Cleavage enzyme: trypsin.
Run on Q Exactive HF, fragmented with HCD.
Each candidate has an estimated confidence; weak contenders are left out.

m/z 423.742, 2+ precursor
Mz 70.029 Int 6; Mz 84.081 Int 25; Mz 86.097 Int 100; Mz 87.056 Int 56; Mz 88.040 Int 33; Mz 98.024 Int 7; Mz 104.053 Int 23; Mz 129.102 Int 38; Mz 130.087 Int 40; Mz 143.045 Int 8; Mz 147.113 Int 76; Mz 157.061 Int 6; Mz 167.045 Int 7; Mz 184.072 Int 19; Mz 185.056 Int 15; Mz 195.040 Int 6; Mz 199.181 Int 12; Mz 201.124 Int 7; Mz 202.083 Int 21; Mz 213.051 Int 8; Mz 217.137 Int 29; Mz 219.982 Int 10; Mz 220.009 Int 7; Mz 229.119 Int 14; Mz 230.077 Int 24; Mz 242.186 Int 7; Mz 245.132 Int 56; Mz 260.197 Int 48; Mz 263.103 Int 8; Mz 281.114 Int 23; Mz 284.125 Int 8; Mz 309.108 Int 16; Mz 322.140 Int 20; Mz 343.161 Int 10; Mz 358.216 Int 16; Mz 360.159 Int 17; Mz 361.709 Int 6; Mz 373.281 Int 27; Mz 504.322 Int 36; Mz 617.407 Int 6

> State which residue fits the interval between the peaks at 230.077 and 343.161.
The observed gap, 113.084, agrees with the residue mass of leucine or isoleucine (L/I), 113.084.

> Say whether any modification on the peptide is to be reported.
Modifications to report: none.

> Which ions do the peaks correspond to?
147.113,y1 +K
260.197,y2 +I
373.281,y3 +L
504.322,y4 +M
617.407,y5 +I
230.077,b2 +ND
343.161,b3 +I
129.102,y1-H2O
130.087,y1-NH3
242.186,y2-H2O
213.051,b2-NH3
87.056,a1
202.083,a2
201.124,internal-DI-CO
217.137,internal-IM-CO
229.119,internal-DI
245.132,internal-IM
358.216,internal-IML
360.159,internal-DIM
84.081,immonium K-NH3
86.097,immonium L/I
88.040,immonium D
104.053,immonium M

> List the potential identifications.
NDIMLIK
Conf.: very strong, 99%